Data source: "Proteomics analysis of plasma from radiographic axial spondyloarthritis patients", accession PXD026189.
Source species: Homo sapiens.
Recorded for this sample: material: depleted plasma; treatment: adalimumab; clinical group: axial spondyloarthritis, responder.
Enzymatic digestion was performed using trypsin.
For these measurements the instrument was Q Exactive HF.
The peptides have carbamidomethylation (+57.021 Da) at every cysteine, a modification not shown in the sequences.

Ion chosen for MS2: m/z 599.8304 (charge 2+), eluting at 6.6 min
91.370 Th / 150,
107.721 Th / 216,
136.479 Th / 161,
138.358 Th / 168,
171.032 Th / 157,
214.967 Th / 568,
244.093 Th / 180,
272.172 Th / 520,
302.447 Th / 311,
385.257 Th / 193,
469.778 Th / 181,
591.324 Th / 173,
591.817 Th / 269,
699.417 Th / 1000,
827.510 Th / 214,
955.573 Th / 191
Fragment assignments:
b2 244.093
y2 272.172
y3 385.257
y8-NH3^2 469.778
parent-NH3^2 591.324
y6 699.417
y7 827.510
y8 955.573
Possible identities:
  NEQKGEKIPR	0.99
Modifications: none
Chemical formula: C50H87N17O17
Theoretical neutral mass: 1197.6466 Da
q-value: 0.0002
Protein: Complement C1r subcomponent (C1R, P00736)
Order not shown by the fragments: N1-E2, G5-K7, P9-R10